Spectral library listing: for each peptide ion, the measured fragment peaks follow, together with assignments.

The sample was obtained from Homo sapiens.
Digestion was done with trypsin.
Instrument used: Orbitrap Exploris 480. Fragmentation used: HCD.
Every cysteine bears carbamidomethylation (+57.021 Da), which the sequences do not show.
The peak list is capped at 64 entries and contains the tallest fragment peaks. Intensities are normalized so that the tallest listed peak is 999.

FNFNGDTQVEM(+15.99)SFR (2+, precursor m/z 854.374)
120.081=878 Imm-F
129.102=57
136.076=99
147.113=75
175.119=131 y1
217.097=172
227.103=46
227.292=759
227.300=449
234.124=176 a2
245.092=190 b2-NH3
262.119=999 b2
263.070=88
287.098=42 NGD internal
318.130=57
322.187=88 y2
362.138=71
392.161=53 b3-NH3
409.187=142 b3
409.219=194 y3
434.167=79 FNGD internal
461.182=67
480.179=59
487.251=67
506.203=81 b4-NH3
523.229=45 b4
556.255=184 y4
563.226=44 b5-NH3
576.252=49
578.297=76
621.300=149 y5-CH4SO
650.288=42 y11^2
661.227=47
678.253=48 b6-NH3
685.297=621 y5
695.278=58 b6
714.814=71 y12-H2O^2
720.370=75 y6-CH4SO
723.820=103 y12^2
729.383=42
744.262=42
780.841=46 y13^2
784.366=355 y6
822.373=49 precursor-CH4SO^2
828.028=56
837.849=59
845.374=69 precursor-H2O^2
845.865=145 precursor-NH3^2
848.425=108 y7-CH4SO
895.402=46 y7-NH3
912.423=300 y7
949.470=170 y8-CH4SO
995.458=62 y8-H2O
1013.472=415 y8
1023.458=52 b9
1050.504=42
1064.505=55 y9-CH4SO
1088.980=47
1121.520=207 y10-CH4SO
1128.498=196 y9
1130.539=100
1131.542=158
1167.508=75 y10-H2O
1185.520=602 y10
Assignment confidence: confident, 99%

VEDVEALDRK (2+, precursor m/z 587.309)
120.081=85
129.102=181 y1-H2O
130.086=114 y1-NH3
136.076=999
147.113=285 y1
148.076=74
172.072=71
183.113=61
189.087=152
193.097=85
200.139=69
201.123=347 a2
217.082=162
221.092=95
227.103=81
227.292=927
227.301=427
229.118=404 b2
242.186=73
243.109=75
260.197=433
294.181=129
300.130=66
303.214=63 y2
310.176=85
328.187=342
342.177=75
344.145=341 b3
359.266=170
415.218=73
441.270=72
448.204=314
473.253=83 y8^2
479.712=126
482.741=79
531.323=70 y4
537.775=61 y9^2
538.276=90
561.288=137
569.366=171
590.960=71
602.362=191 y5
611.309=65
709.371=71
718.015=82
718.375=158
724.018=84
724.352=143
726.366=118
729.696=193
731.405=328 y6
740.367=61
786.903=87
811.382=151
830.472=63 y7
831.398=122
842.420=67
885.935=89
894.419=78
894.940=232
945.500=388 y8
957.444=66
958.417=142
1074.537=100 y9
Assignment confidence: confident, 99%